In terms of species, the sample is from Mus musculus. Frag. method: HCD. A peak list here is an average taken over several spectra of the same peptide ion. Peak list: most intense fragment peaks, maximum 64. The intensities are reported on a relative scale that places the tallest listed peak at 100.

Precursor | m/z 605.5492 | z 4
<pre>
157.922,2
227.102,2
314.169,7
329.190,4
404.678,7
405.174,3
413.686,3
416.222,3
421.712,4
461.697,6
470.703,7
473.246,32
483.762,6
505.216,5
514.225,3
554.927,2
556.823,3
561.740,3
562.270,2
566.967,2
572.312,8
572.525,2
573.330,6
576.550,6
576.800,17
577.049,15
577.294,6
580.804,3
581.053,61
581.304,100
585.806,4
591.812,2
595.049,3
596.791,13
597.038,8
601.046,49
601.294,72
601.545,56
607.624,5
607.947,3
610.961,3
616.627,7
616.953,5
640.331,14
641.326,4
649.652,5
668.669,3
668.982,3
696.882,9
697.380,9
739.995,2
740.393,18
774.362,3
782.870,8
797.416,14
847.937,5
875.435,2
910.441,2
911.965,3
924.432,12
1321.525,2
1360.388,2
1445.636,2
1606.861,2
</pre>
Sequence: [+144.1021]-RES[+79.9663]QTNSLGRPGGPWVGSPGR (confidence 0.95)
Mods: an iTRAQ 4-plex tag on the N-terminus and phosphorylation on S3
Formula: C96[13C]3H160N34[15N]O34P
Calculated monoisotopic mass: 2418.1676 Da
Protein match: Rho guanine nucleotide exchange factor 25 (Arhgef25, Q9CWR0)
Location: 523-543
Peak labels:
- parent-H3PO4++++ iso1, 581.304
- parent-NH3++++, 601.294
- parent-H3PO4++++, 581.053
- parent-NH3++++ iso1, 601.545
- parent-H2O++++, 601.046
- y5+, 473.246
- y15++, 740.393
- y16++, 797.416
- y13++, 640.331
- b15++, 924.432
- y14++ iso1, 697.380
- y14++, 696.882
- y6+, 572.312
- b13++, 782.870
- b4-H3PO4++, 314.169
- b15+++, 616.627
- b5-H2O++, 404.678
- b6++, 470.703
- b6-H2O++, 461.697
- b16+++, 649.652
- y17++, 847.937
- b15+++ iso1, 616.953
- b7-H2O++, 505.216
- b6-H3PO4++, 421.712
- y3+, 329.190
- y18++, 911.965
- b7++, 514.225
- b5-NH3++, 405.174
- y4+, 416.222
- b17+++, 668.669
- b5++, 413.686
- b13-NH3++, 774.362
- b15-H3PO4++, 875.435